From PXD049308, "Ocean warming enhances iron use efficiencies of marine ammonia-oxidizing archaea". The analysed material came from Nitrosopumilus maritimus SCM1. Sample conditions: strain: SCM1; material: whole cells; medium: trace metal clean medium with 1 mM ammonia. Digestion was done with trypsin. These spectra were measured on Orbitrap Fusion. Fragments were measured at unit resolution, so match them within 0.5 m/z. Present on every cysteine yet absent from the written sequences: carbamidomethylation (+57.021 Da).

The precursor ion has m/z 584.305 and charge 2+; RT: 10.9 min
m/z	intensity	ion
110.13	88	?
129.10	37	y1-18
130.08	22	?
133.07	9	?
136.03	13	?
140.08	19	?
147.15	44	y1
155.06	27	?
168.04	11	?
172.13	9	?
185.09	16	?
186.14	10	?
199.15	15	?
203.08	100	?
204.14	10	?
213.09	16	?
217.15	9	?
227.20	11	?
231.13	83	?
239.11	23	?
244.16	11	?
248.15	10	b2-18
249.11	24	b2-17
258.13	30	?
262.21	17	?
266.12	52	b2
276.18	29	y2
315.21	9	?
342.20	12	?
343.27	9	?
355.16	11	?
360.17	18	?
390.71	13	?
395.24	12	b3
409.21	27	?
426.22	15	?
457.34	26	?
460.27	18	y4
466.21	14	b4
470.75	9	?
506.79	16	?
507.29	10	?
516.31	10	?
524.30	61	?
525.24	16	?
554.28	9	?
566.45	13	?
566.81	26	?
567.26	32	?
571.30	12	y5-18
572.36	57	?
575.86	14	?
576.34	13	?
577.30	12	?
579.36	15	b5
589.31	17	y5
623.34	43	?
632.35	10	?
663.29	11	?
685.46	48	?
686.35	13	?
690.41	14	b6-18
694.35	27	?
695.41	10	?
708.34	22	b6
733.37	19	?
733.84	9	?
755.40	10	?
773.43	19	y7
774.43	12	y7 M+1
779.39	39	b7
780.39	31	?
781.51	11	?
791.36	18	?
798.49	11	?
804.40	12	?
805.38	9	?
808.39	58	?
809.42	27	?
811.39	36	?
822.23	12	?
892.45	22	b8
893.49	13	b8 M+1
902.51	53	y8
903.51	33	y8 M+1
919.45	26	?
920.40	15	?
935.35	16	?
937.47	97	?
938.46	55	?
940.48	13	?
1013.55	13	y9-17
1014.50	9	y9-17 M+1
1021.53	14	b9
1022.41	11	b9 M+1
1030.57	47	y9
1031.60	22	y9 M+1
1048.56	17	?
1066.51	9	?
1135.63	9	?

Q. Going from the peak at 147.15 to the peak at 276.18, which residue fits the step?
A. Spacing 129.03 -> glutamate (E), residue mass 129.04.

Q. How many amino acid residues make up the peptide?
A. 10 residues in total.

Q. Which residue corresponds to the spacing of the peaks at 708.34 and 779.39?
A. Here the gap is 71.05, a match for alanine (A) with its residue mass of 71.04.

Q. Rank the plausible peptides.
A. HQEAIEALEK
Reliability: 0.99
Alternative assignments: none

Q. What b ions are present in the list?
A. b2, b3, b4, b5, b6, b7, b8 and b9.

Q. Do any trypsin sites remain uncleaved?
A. Missed cleavages: none.

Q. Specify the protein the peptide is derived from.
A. Uncharacterized protein (Nmar_1572, A9A5Z0), residues 18 to 27.